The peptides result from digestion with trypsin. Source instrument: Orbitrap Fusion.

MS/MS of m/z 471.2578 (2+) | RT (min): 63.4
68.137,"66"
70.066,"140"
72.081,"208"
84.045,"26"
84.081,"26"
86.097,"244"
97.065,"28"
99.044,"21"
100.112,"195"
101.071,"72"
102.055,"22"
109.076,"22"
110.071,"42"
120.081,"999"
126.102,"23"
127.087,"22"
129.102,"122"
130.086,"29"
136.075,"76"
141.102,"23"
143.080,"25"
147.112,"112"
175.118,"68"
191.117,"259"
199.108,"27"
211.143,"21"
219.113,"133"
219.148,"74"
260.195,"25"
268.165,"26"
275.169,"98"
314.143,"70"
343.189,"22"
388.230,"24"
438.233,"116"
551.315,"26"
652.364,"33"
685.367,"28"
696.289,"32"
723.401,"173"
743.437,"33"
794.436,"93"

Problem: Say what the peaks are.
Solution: imm(F) 120.081; a2 191.117; imm(L/I) 86.097; y7 723.401; b2 219.113; y1-H2O 129.102; y4 438.233; y1 147.112; y3 275.169; y8 794.436; imm(Y) 136.075; y6 652.364; y1-NH3 130.086; y5 551.315; imm(K-NH3) 84.081; internal-AA 143.080

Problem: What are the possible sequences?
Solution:
1. FAATLYGAK 99%

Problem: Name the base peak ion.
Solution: Ion: imm(F). m/z: 120.081. Corresponds to the immonium ion of phenylalanine.

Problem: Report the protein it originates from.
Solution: glutathione-disulfide reductase (CHLRE_06g262100v5, A0A2K3DMT3), residues 22 to 30.

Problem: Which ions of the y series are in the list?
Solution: y1, y3, y4, y5, y6, y7 and y8.

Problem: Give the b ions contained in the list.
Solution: b2.